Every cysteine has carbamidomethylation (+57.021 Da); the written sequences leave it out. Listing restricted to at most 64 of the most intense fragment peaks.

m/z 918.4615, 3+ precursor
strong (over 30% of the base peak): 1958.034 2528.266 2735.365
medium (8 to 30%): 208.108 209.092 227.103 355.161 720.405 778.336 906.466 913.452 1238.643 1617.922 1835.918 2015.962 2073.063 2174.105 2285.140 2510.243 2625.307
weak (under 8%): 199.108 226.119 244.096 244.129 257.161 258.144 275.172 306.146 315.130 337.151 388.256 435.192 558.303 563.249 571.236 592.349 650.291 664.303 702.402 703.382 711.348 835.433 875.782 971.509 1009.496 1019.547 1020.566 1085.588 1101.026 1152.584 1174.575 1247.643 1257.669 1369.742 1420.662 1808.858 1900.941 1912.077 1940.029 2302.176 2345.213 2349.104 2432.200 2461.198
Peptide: QPPEQTDPNETRIEVIADQGFLQK, near certain, 99%
PTMs: none; Formula: C119H189N33O42; Monoisotopic mass: 2752.3668 Da; Error: -1.5 ppm; Share of listed intensity explained: 73%; Backbone bonds with an ion: 14 of 23; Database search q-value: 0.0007; Order not fixed by the main ion series: P3-E4, P8-E10, T11-V15, G20-F21, Q23-K24
Fragment annotation: {"y17": 1958.034, "y22": 2528.266, "y19": 2174.105, "int(PEQ)": 355.161, "b2-18": 208.108, "b7-18": 778.336, "y18": 2073.063, "int(PE)": 227.103, "y6": 720.405, "y22-18": 2510.243, "y8": 906.466, "y14": 1617.922, "y20-17": 2285.140, "b2-17": 209.092, "y23": 2625.307, "b18-18": 2015.962, "int(PEQTD)": 571.236, "y2": 275.172, "y20": 2302.176, "b22-18": 2461.198, "y2-17": 258.144, "int(PE-28)": 199.108, "b21-17": 2349.104, "y3": 388.256, "b20-18^2+": 1101.026, "b3-17": 306.146, "y6-17": 703.382, "y17-18": 1940.029, "y5": 592.349, "y2-18": 257.161, "y23^3+": 875.782, "y7": 835.433, "b21-18^2+": 1174.575, "y9": 1019.547, "b6-17": 664.303, "int(PEQ-18)": 337.151, "int(ADQ)": 315.130, "b5-17": 563.249, "b17-18": 1900.941, "b4-17": 435.192, "b2": 226.119}

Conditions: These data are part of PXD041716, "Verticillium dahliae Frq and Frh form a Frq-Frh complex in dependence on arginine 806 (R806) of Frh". The biological source of the sample is Verticillium dahliae JR2. The digestion used trypsin. The experiment used Q Exactive HF as its mass spectrometer. These are deconvoluted peaks, so an ion of higher charge, the precursor included, can appear at its 1+ m/z.